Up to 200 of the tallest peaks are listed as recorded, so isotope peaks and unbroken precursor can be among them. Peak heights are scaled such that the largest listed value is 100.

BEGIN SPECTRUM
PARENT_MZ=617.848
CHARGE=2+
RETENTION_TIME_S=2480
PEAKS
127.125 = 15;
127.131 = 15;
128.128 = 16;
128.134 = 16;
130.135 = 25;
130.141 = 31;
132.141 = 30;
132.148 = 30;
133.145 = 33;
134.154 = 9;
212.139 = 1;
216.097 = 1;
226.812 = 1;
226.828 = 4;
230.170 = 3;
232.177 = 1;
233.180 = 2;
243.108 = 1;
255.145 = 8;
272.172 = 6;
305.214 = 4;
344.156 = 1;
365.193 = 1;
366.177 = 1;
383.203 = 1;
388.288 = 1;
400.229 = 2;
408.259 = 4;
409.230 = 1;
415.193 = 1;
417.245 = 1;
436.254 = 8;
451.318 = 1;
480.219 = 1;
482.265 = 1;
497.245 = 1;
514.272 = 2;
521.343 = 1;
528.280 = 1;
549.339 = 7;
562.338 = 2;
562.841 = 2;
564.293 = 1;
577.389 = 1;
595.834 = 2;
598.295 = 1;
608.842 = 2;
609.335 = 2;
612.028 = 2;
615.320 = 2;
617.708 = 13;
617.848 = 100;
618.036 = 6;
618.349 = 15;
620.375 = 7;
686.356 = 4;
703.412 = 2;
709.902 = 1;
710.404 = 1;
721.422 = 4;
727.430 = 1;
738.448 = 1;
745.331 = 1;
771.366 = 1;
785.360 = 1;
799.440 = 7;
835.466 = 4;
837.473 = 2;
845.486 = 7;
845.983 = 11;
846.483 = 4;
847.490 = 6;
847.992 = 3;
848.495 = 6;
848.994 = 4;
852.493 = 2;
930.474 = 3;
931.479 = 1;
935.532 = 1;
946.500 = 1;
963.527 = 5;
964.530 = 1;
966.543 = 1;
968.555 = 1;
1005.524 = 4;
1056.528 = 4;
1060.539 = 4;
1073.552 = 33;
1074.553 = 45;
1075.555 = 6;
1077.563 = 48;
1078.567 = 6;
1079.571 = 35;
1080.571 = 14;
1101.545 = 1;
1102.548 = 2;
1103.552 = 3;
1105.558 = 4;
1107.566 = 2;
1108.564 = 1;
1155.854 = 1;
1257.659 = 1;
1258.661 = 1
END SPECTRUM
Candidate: (tmtpro)-MIATNQPR
Certainty: 99%
Other contenders: nothing close
Calculated mass: 1233.6824 Da | Cleavages seen: 6 of 7 | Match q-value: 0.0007 | From protein: NADH-quinone oxidoreductase subunit B (nuoB, Q6MIR4) | Organism: Bdellovibrio bacteriovorus | Observed mass: 1233.681 Da | Residues whose order the peaks leave open: P7-R8
Annotated peaks:
* 272.172 = y_2
* 400.229 = y_3
* 514.272 = y_4
* 615.320 = y_5
* 686.356 = y_6
* 799.440 = y_7
* 436.254 = b_1
* 549.339 = b_2
* 620.375 = b_3
* 721.422 = b_4
* 835.466 = b_5
* 963.527 = b_6
* 255.145 = y_2-NH3
* 383.203 = y_3-NH3
* 497.245 = y_4-NH3
* 598.295 = y_5-NH3
* 703.412 = b_4-H2O
* 946.500 = b_6-NH3
* 408.259 = a_1
* 521.343 = a_2
* 935.532 = a_6
* 608.842 = precursor-H2O^2
* 609.335 = precursor-NH3^2
* 617.848 = precursor^2
* 344.156 = int. TNQ
* 415.193 = int. ATNQ
* 305.214 = tag ion
* 127.125 = reporter
* 127.131 = reporter
* 128.128 = reporter
* 128.134 = reporter
* 130.135 = reporter
* 130.141 = reporter
* 132.141 = reporter
* 132.148 = reporter
* 133.145 = reporter
* 134.154 = reporter
* 618.349 = precursor^2 M+1
* 964.530 = b_6 M+1

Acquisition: Protease: trypsin. Acquired on Orbitrap Fusion Lumos.